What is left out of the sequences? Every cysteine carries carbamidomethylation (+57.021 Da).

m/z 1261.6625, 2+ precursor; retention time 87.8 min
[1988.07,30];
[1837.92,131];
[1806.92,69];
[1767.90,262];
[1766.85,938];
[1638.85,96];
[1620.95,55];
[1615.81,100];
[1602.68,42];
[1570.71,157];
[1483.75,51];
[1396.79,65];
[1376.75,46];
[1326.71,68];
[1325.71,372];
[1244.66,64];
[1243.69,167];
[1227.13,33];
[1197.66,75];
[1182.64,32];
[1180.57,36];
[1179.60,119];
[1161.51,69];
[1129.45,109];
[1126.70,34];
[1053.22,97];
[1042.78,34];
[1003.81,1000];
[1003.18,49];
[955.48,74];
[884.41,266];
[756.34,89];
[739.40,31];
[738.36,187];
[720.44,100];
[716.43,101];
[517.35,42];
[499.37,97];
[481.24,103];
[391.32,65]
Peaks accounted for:
y3 391.32
y6 716.43
y8 884.41
y9 955.48
y11 1129.45
y13 1325.71
y14 1396.79
y15 1483.75
y16 1570.71
y18 1766.85
y19 1837.92
y21(2+) 1003.81
y22(2+) 1053.22
y25(2+) 1182.64
b6 517.35
b9 756.34
b13 1126.70
b14 1197.66
b19 1638.85
b21 1806.92
y21-H2O 1988.07
b6-H2O 499.37
b9-H2O 738.36
b14-H2O 1179.60
b16-NH3 1376.75
b19-H2O 1620.95
b9-H2O isotope 739.40
y13 isotope 1326.71
y18 isotope 1767.90
Suggested sequence: TGGTTVPAAPVSSAPVSSAPAPLDPFK, confident
Mods: none | Molecular formula: C113H180N28O37 | Monoisotopic mass: 2521.3064 Da | Mass error: +1.6 ppm | Matched intensity: 86% | Backbone bonds with an ion: 14 of 26 | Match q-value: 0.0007 | Observed mass: 2521.310 Da | Residues the ladder does not order: T1-G2, G3-T5, P7-A8, P10-V11, P15-V16, P20-A21, P22-D24, P25-K27

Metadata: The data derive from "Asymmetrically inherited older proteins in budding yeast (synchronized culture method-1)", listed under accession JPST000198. Sampled organism(s): Saccharomyces cerevisiae. Experimental condition: material: daughter cells; treatment: alpha-factor synchronization; time: one cell cycle after G1 release; fraction: fraction 9. Protease: trypsin. Spectra were acquired on LTQ Orbitrap. Fragments were measured at unit resolution, so match them within 0.5 m/z.